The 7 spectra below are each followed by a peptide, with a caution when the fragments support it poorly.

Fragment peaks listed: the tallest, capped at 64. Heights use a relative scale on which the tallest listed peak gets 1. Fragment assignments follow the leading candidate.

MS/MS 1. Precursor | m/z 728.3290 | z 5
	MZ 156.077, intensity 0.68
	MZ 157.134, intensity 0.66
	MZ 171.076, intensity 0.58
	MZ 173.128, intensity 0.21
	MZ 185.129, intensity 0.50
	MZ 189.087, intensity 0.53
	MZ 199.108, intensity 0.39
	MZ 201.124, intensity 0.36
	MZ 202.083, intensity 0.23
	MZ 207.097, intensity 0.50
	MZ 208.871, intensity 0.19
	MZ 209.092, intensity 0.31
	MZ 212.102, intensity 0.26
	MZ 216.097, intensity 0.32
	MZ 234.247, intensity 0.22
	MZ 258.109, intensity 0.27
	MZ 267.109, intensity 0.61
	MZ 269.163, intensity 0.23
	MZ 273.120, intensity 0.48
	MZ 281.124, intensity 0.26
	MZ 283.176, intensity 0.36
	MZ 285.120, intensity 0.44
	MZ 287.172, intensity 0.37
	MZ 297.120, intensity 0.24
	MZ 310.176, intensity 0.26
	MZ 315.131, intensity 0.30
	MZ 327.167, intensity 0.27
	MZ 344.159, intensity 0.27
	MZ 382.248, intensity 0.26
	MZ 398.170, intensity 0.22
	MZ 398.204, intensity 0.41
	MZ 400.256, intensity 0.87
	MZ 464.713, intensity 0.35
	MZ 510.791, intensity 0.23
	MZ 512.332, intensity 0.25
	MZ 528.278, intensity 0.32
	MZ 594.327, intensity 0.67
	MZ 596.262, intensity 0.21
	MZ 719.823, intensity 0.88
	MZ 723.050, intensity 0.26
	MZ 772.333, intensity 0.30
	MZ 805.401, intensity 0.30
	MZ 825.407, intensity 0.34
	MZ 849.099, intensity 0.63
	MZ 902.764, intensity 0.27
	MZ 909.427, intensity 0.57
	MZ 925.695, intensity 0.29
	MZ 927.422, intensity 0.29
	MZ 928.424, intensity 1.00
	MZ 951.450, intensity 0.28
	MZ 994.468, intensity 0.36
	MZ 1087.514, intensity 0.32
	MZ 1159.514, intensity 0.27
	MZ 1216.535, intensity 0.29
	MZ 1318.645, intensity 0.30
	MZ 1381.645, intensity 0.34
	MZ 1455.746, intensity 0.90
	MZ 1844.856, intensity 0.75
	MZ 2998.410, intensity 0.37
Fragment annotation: none
Sequence: unidentified

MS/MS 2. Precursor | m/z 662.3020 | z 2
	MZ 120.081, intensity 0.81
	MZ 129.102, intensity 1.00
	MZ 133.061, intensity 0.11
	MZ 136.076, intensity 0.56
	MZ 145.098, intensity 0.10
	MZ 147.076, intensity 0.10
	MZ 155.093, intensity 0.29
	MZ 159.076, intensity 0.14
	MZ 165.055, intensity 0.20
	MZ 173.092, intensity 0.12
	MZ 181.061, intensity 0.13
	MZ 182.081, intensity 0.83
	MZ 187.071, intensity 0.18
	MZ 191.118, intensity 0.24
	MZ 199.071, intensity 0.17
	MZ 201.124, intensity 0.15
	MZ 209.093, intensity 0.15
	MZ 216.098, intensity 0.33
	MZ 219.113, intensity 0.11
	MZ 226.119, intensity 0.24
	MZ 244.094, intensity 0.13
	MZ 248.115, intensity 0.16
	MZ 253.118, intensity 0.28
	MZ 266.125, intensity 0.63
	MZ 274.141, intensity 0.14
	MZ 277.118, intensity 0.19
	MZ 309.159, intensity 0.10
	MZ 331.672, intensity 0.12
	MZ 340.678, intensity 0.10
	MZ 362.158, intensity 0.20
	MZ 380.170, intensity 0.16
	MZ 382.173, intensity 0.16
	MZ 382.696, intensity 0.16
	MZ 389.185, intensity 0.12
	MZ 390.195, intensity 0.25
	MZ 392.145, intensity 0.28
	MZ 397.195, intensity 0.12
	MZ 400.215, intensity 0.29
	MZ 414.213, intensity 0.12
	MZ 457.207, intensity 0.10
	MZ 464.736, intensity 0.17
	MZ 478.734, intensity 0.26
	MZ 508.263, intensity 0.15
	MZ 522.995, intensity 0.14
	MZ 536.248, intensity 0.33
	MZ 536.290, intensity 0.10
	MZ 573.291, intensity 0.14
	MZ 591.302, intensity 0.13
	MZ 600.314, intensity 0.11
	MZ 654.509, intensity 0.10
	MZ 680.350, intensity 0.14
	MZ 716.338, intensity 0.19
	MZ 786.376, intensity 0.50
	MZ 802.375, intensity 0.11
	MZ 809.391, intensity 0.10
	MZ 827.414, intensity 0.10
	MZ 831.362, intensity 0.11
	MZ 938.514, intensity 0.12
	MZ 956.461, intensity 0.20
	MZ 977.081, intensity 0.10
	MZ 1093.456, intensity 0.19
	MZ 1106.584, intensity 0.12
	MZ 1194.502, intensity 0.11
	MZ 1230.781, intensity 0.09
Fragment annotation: 182.081 = y(1) +Y | 253.118 = y(2) +A | 266.125 = b(2) +HQ | 380.170 = b(3) +N | 508.263 = b(4) +K | 680.350 = b(6) +TA | 340.678 = b(6)(2+) | 827.414 = b(7) +F | 414.213 = b(7)(2+) | 956.461 = b(8) +E | 478.734 = b(8)(2+) | 536.248 = b(9)(2+) +D | 248.115 = b(2)-H2O | 362.158 = b(3)-H2O | 591.302 = b(5)-H2O | 331.672 = b(6)-H2O(2+) | 392.145 = FED internal | 120.081 = F immonium | 136.076 = Y immonium
Sequence: HQNKTAFEDAY, firm
PTMs: none
Molecular formula: C58H82N16O20
Precursor mass error: +0.2 ppm
Residues whose order the peaks leave open: H1-Q2, T5-A6

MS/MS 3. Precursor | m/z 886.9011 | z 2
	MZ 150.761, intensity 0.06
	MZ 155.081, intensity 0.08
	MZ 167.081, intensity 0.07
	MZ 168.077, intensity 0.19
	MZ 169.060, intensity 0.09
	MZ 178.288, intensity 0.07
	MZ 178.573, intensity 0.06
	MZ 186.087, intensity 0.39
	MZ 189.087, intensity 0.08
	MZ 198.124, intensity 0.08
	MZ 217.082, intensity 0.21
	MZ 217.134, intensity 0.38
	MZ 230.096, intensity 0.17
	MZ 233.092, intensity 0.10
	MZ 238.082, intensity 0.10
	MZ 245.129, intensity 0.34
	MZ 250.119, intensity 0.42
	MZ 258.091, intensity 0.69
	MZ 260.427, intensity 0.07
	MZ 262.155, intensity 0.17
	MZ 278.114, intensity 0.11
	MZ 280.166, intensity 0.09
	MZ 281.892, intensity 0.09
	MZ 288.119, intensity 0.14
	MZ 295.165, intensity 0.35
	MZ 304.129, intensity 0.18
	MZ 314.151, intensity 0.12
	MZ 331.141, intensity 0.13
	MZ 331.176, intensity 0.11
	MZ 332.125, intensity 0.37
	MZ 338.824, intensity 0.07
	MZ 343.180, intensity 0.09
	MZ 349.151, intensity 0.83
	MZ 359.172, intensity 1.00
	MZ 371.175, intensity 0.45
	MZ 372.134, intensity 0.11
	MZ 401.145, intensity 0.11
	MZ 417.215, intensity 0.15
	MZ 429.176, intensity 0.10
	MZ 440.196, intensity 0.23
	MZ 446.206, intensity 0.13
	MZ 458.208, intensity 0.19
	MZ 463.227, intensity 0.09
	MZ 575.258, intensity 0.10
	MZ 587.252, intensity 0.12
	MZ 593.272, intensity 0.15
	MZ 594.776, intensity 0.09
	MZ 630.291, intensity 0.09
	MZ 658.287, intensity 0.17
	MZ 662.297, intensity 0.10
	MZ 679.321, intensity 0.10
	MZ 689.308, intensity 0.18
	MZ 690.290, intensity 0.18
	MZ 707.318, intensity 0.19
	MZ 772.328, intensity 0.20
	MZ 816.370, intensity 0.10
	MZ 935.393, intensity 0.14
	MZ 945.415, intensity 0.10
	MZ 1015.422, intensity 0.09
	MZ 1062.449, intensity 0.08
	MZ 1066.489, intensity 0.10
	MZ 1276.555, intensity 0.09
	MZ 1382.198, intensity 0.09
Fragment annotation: 295.165 = y(2) +YL | 1066.489 = y(9) | 186.087 = b(2) +QG | 349.151 = b(3) +Y | 446.206 = b(4) +P | 593.272 = b(5) +F | 707.318 = b(6) +N | 168.077 = b(2)-H2O | 169.060 = b(2)-NH3 | 331.141 = b(3)-H2O | 332.125 = b(3)-NH3 | 429.176 = b(4)-NH3 | 575.258 = b(5)-H2O | 689.308 = b(6)-H2O | 690.290 = b(6)-NH3 | 679.321 = a(6) | 288.119 = SEA internal | 359.172 = PFN internal | 371.175 = PC[Carbamidomethyl]L internal | 372.134 = NPC[Carbamidomethyl] internal | 458.208 = PC[Carbamidomethyl]LS internal | 587.252 = PC[Carbamidomethyl]LSE internal | 658.287 = PC[Carbamidomethyl]LSEA internal
Sequence: QGYPFNPC[Carbamidomethyl]LSEANYL, good
PTMs: carbamidomethylation on C8
Molecular formula: C80H113N19O25S
Precursor mass error: +0.0 ppm
Residues whose order the peaks leave open: Q1-G2, P7-N13, Y14-L15

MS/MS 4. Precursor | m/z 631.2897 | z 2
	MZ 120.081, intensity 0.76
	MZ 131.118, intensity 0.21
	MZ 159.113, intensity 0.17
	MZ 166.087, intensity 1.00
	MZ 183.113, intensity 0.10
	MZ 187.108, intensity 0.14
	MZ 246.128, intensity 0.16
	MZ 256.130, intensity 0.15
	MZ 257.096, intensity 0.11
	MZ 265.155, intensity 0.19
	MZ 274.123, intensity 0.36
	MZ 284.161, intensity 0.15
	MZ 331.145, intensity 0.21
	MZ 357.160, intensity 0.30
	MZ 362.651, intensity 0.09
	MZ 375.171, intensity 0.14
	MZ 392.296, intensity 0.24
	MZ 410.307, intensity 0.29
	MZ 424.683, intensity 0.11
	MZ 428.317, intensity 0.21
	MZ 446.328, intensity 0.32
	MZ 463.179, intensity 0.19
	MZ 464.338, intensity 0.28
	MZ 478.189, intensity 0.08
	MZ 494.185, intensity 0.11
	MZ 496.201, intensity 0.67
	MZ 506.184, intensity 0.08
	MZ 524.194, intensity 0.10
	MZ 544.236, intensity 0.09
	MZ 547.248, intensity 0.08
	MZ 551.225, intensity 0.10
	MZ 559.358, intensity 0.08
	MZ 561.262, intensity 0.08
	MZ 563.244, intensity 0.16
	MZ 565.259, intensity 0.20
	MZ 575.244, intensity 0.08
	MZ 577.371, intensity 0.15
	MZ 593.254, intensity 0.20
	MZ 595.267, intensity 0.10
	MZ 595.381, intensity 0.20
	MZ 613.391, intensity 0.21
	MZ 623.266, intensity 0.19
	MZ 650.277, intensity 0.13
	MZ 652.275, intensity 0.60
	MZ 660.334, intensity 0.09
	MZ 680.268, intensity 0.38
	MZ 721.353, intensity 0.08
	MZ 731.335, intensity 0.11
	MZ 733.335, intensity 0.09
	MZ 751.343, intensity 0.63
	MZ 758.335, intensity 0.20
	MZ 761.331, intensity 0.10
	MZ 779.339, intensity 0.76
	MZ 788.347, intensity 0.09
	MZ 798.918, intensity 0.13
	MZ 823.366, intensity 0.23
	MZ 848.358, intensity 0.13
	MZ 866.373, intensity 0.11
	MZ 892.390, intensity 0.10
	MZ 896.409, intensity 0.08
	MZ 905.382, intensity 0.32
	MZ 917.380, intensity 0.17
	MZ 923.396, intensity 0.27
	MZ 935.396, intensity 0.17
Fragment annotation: none
Sequence: not identified

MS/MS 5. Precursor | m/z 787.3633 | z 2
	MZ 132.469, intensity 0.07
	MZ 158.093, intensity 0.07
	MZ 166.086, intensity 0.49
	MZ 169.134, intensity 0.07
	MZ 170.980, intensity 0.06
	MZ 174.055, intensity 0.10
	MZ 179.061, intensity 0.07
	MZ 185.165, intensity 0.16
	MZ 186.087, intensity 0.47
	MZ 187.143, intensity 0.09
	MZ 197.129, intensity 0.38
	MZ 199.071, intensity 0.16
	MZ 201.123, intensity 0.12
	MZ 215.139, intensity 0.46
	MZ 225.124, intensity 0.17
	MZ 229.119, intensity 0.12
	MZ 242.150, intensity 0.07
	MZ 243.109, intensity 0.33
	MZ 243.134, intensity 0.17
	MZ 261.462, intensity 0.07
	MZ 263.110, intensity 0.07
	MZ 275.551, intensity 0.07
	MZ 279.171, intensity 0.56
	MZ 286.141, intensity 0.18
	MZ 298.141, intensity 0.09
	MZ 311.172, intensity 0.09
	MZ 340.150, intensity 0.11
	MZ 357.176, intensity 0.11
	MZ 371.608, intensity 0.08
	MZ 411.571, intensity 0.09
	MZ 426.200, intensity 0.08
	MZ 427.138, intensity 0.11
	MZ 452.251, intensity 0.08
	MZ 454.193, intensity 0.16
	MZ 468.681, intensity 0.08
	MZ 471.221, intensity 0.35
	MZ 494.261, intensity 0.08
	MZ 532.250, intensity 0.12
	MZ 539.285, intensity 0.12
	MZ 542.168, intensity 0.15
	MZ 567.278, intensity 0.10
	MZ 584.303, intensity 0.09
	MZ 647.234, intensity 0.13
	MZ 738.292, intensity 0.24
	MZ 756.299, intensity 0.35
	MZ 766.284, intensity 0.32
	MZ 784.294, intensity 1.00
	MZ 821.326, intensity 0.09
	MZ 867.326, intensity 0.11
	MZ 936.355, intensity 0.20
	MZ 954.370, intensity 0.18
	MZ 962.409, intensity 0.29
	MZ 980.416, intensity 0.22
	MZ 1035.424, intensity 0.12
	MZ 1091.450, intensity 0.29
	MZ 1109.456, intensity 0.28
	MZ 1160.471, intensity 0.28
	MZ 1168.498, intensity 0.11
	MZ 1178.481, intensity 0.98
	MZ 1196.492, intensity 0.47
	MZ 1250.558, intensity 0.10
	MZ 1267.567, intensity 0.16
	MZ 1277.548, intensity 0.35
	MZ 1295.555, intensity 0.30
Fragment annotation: 166.086 = y(1) +F | 279.171 = y(2) +L | 243.134 = b(2) +EL | 647.234 = b(5) +DC[Carbamidomethyl]E | 784.294 = b(6) +H | 980.416 = b(8) +PV | 1109.456 = b(9) +E | 1196.492 = b(10) +S | 1295.555 = b(11) +V | 225.124 = b(2)-H2O | 340.150 = b(3)-H2O | 766.284 = b(6)-H2O | 962.409 = b(8)-H2O | 1091.450 = b(9)-H2O | 1178.481 = b(10)-H2O | 1277.548 = b(11)-H2O | 215.139 = a(2) | 756.299 = a(6) | 1168.498 = a(10) | 1267.567 = a(11) | 169.134 = PV-CO internal | 197.129 = PV internal | 201.123 = LD-CO internal | 229.119 = LD internal | 427.138 = C[Carbamidomethyl]EH internal | 542.168 = DC[Carbamidomethyl]EH internal
Sequence: ELDC[Carbamidomethyl]EHPVESVLF, firm
PTMs: carbamidomethylation on C4
Molecular formula: C69H104N16O24S
Precursor mass error: -0.6 ppm
Residues whose order the peaks leave open: E1-L2, D3-E5, P7-V8

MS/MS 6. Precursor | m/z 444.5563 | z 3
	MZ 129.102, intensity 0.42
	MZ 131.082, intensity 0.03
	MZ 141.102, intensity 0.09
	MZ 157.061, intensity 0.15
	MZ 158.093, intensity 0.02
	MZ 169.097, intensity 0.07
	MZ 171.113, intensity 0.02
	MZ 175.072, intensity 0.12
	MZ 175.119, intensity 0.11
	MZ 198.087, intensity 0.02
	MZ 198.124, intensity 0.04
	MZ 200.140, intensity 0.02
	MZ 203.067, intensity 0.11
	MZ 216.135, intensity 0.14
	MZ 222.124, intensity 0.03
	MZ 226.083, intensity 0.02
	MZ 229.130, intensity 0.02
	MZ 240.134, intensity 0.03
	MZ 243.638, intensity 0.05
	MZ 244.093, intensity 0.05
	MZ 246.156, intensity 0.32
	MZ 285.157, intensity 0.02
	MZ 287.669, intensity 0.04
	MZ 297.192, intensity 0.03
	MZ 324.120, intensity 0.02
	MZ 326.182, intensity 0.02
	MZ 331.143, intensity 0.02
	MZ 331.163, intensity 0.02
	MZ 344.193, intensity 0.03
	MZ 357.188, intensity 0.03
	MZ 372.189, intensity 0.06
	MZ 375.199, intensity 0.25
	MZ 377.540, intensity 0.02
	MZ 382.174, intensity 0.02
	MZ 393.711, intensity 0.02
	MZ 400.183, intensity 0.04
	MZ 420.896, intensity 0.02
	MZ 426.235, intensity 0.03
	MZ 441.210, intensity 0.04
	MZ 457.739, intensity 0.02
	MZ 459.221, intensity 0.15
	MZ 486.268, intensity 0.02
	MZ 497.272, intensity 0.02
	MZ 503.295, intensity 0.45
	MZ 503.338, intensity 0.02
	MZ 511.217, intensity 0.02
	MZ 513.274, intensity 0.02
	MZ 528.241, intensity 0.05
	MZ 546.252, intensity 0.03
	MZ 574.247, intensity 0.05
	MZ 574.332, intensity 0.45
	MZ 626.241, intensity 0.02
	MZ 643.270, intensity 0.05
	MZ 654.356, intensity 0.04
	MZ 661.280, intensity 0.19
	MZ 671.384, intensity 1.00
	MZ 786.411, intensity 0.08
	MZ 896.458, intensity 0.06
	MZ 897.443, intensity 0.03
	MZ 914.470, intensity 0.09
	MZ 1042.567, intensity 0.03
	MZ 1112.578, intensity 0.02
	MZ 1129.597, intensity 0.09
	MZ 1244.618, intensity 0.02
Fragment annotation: 175.119 = y(1) +R | 246.156 = y(2) +A | 375.199 = y(3) +E | 503.295 = y(4) +K | 574.332 = y(5) +A | 287.669 = y(5)(2+) | 671.384 = y(6) +P | 786.411 = y(7) +D | 393.711 = y(7)(2+) | 914.470 = y(8) +Q | 457.739 = y(8)(2+) | 1042.567 = y(9) +K | 1129.597 = y(10) +S | 1244.618 = y(11) +D | 203.067 = b(2) +SD | 546.252 = b(5) +SKQ | 661.280 = b(6) +D | 331.143 = b(6)(2+) | 158.093 = y(1)-NH3 | 229.130 = y(2)-NH3 | 357.188 = y(3)-H2O | 486.268 = y(4)-NH3 | 243.638 = y(4)-NH3(2+) | 654.356 = y(6)-NH3 | 896.458 = y(8)-H2O | 897.443 = y(8)-NH3 | 513.274 = y(9)-NH3(2+) | 1112.578 = y(10)-NH3 | 400.183 = b(4)-H2O | 528.241 = b(5)-H2O | 643.270 = b(6)-H2O | 175.072 = a(2) | 141.102 = PA-CO internal | 169.097 = PA internal | 198.124 = SK-H2O internal | 200.140 = AK internal | 216.135 = SK internal | 244.093 = QD internal | 297.192 = PAK internal | 326.182 = SKQ-H2O internal | 331.163 = DSK internal | 344.193 = SKQ internal | 372.189 = KQD internal | 426.235 = PAKE internal | 459.221 = DSKQ internal | 497.272 = PAKEA internal
Sequence: SDSKQDPAKEAR, good
PTMs: none
Molecular formula: C53H90N18O22
Precursor mass error: -0.5 ppm
Residues whose order the peaks leave open: none

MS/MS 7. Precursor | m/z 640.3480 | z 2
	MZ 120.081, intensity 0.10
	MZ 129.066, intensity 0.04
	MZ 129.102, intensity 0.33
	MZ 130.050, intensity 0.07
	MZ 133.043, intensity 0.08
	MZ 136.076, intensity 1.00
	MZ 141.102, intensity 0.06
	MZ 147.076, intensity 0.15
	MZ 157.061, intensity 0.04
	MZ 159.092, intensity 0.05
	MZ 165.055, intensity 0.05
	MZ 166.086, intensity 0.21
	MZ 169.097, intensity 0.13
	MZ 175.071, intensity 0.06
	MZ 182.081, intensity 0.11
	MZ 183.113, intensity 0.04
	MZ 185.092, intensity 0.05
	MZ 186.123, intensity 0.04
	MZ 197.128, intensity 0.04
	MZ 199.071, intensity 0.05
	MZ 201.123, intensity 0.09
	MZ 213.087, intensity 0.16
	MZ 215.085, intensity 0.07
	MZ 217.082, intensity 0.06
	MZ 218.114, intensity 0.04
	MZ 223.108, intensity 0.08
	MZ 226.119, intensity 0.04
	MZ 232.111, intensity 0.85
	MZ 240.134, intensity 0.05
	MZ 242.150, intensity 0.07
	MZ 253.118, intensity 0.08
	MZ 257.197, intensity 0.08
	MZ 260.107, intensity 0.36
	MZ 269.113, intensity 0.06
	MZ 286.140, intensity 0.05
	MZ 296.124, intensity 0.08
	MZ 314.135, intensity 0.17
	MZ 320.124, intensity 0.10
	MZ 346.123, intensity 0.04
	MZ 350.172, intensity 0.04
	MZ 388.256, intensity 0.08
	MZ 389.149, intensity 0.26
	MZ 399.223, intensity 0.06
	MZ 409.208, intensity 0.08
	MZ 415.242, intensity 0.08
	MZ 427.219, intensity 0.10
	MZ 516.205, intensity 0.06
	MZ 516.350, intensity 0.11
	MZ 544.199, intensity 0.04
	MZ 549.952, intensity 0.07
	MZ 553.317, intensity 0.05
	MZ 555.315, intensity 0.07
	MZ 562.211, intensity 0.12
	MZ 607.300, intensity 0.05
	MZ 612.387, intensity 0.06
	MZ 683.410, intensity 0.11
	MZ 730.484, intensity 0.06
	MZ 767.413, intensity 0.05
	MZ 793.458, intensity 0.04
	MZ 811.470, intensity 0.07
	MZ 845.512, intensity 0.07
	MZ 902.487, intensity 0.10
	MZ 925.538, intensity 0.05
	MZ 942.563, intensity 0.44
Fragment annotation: 388.256 = y(3) +KQL | 516.350 = y(4) +K | 730.484 = y(6) +TI | 845.512 = y(7) +D | 942.563 = y(8) +P | 553.317 = y(9)(2+) +Y | 175.071 = b(2) +SS | 242.150 = y(2)-H2O | 925.538 = y(8)-NH3 | 157.061 = b(2)-H2O | 320.124 = b(3)-H2O | 147.076 = a(2) | 296.124 = PDT-H2O internal | 314.135 = PDT internal | 427.219 = PDTI internal | 555.315 = PDTIK internal | 683.410 = PDTIKK internal | 136.076 = Y immonium
Sequence: SSYPDTIKKQL, firm
PTMs: none
Molecular formula: C57H94N14O19
Precursor mass error: -0.4 ppm
Residues whose order the peaks leave open: T6-I7, K9-L11

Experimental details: This sample is of Caenorhabditis elegans origin. The sample was digested using chymotrypsin.